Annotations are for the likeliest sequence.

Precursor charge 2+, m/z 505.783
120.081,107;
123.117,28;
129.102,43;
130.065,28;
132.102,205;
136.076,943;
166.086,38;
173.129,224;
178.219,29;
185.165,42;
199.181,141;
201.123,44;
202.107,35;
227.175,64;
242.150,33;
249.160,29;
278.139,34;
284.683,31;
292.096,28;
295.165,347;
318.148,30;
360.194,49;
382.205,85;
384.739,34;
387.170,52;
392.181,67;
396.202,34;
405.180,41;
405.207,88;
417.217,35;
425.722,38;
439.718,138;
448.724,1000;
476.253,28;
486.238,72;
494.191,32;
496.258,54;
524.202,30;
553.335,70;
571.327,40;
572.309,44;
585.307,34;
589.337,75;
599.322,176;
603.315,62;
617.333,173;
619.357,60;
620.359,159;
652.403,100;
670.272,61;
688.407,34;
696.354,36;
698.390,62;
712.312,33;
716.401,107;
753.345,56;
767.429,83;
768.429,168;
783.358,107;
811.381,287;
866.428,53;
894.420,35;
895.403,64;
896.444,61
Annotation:
* 132.10 = y1
* 295.17 = y2
* 360.19 = b3
* 417.22 = b4
* 617.33 = b6
* 716.40 = b7
* 486.24 = b5-H2O
* 553.34 = b6-CH4SO
* 599.32 = b6-H2O
* 652.40 = b7-CH4SO
* 698.39 = b7-H2O
* 185.17 = a2
* 589.34 = a6
* 688.41 = a7
* 292.10 = int. M[Oxidation]GS
* 318.15 = int. LM[Oxidation]G
* 405.18 = int. LM[Oxidation]GS
* 136.08 = Imm-Y
Proposed sequence: VLM[Oxidation]GSLVYL (confidence 0.99)
Calculated mass: 1009.5518 Da; Matched intensity: 39%; Bond coverage: 5 of 8; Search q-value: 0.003; Species: Homo sapiens

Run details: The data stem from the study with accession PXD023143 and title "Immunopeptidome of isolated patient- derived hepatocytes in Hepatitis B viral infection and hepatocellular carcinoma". The analysed material came from Homo sapiens. Digestion: none; peptides measured without protease treatment. Instrument and fragmentation method: Orbitrap Fusion Lumos, HCD.